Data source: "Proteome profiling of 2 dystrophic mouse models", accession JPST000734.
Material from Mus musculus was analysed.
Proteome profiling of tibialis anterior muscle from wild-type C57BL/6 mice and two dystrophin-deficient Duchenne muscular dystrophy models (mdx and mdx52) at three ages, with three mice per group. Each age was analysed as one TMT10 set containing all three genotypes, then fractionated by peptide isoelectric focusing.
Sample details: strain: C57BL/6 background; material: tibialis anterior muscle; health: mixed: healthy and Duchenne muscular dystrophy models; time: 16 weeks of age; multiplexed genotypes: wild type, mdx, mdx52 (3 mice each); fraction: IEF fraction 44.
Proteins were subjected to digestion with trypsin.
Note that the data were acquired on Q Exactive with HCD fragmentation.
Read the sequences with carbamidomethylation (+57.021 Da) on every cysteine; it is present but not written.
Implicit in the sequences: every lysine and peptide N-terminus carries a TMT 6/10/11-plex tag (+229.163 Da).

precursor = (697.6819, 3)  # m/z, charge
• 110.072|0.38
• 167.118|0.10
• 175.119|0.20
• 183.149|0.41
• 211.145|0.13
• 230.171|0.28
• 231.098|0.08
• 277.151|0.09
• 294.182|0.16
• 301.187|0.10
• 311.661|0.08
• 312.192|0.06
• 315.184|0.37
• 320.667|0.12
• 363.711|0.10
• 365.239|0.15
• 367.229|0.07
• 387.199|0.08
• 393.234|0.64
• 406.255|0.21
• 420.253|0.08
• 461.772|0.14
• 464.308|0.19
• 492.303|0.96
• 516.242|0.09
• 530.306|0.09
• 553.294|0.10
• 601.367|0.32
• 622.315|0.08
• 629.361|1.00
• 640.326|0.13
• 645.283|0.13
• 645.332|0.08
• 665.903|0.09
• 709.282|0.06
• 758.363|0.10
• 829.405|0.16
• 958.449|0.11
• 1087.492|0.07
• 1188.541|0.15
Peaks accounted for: 175.119 y1, 709.282 y5, 393.234 b1, 492.303 b2, 629.361 b3, 315.184 b3++, 363.711 b4++, 420.253 b5++, 387.199 y3-CH4SO, 516.242 y4-CH4SO, 645.283 y5-CH4SO, 829.405 y7-CH4SO, 958.449 y8-CH4SO, 1087.492 y9-CH4SO, 1188.541 y10-CH4SO, 461.772 b6-H2O++, 365.239 a1, 464.308 a2, 601.367 a3, 183.149 internal PL-CO, 211.145 internal PL, 231.098 internal TE, 294.182 internal PLT-H2O, 312.192 internal PLT, 110.072 immonium H, 230.171 tag ion
Best hit: YVHPLTEEAIEEM[Oxidation]ER [confident, 99%]
Mods: oxidation on M13 | Molecular formula: C88[13C]4H144N21[15N]O31S | Calculated monoisotopic mass: 2090.0193 Da | Explained intensity: 82% | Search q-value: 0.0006 | Neutral mass: 2090.024 Da